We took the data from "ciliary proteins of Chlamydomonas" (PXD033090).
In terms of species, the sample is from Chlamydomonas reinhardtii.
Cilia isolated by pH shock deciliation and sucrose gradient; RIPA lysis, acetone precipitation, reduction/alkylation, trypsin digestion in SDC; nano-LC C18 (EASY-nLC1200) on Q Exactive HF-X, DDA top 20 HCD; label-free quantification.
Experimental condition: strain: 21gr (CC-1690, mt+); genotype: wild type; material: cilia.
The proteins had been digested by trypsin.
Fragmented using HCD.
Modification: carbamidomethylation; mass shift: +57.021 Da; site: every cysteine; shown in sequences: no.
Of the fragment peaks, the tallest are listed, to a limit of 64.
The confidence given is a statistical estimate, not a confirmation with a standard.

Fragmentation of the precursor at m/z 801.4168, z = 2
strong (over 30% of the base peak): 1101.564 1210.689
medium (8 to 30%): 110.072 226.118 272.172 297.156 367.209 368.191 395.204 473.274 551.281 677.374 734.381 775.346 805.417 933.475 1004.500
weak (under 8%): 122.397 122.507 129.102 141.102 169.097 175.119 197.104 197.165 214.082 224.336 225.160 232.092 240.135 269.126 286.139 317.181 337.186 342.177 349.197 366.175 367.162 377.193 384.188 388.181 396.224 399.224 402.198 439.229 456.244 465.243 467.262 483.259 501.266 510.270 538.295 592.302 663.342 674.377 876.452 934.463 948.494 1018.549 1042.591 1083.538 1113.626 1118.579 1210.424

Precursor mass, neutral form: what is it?
1600.819 Da, calculated as (m/z − 1.00728) × 2.

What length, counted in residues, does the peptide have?
19 residues.

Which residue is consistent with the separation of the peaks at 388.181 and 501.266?
The two peaks differ by 113.085; this matches leucine or isoleucine (L/I), residue mass 113.084.

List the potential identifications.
{"GVSSGLPAGAAAASAATSR": "99%"}

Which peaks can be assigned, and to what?
a2 129.10
y1 175.12
int. SSG-H2O 214.08
b3-H2O 226.12
int. SSG 232.09
int. PAGA 297.16
int. PAGAA 368.19
b5 388.18
int. PAGAAA 439.23
a6 473.27
b6-H2O 483.26
b6 501.27
y13++ 551.28
y6 592.30
y7 663.34
y8 734.38
y9 805.42
y10 876.45
y11 933.48
y13 1101.56

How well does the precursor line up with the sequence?
The computed m/z is 801.4157; the error is therefore +1.3 ppm.

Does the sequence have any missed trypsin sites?
Zero missed sites.

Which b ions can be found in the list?
b5 and b6.